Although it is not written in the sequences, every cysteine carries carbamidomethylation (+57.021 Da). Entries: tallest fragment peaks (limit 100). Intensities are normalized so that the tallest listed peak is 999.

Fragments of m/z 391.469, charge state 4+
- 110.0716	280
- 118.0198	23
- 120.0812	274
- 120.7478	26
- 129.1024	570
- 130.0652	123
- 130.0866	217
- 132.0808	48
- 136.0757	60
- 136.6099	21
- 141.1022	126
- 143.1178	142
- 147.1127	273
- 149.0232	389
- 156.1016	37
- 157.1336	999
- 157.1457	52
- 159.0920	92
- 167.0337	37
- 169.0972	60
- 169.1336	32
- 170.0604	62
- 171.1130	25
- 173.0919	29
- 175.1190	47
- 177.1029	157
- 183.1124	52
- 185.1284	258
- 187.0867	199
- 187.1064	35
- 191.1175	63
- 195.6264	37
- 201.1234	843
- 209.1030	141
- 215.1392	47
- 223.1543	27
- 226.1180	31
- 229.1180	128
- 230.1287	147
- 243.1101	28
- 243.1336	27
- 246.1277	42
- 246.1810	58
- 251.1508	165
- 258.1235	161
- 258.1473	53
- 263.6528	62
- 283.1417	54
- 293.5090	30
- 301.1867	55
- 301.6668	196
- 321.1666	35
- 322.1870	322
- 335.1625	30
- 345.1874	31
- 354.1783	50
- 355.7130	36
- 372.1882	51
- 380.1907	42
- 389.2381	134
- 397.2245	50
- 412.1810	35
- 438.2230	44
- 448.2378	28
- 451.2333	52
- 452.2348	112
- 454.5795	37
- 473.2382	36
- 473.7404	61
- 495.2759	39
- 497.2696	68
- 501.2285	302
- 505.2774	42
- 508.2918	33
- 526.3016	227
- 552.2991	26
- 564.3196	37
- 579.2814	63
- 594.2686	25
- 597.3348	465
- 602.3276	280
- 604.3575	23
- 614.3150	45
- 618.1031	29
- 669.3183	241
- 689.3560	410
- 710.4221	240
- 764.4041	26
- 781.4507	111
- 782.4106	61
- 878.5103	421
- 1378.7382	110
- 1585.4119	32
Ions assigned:
  147.1127 y1
  389.2381 y3
  526.3016 y4
  263.6528 y4++
  597.3348 y5
  710.4221 y6
  355.7130 y6++
  781.4507 y7
  878.5103 y8
  293.5090 y8+++
  1378.7382 y13
  185.1284 b2
  782.4106 b8
  129.1024 y1-H2O
  130.0866 y1-NH3
  258.1473 y2-H2O
  508.2918 y4-H2O
  495.2759 y9-H2O++
  764.4041 b8-H2O
  157.1336 a2
  322.1870 int IAH
  372.1882 int GDKA
  380.1907 int HLE
  451.2333 int AHLE
  110.0716 imm H
Likeliest peptide: ALGDKAEPAIAHLEK (secure)
Modified residues: none
Formula: C69H115N19O22
Matched intensity: 44%
Bond coverage: 8 of 14
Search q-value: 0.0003

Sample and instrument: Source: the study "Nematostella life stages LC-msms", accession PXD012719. Organism: Nematostella vectensis. Protease for the digest: trypsin. Spectra were acquired on Q Exactive. Multiply charged fragments may be listed at their singly charged m/z, since the data were charge-deconvoluted.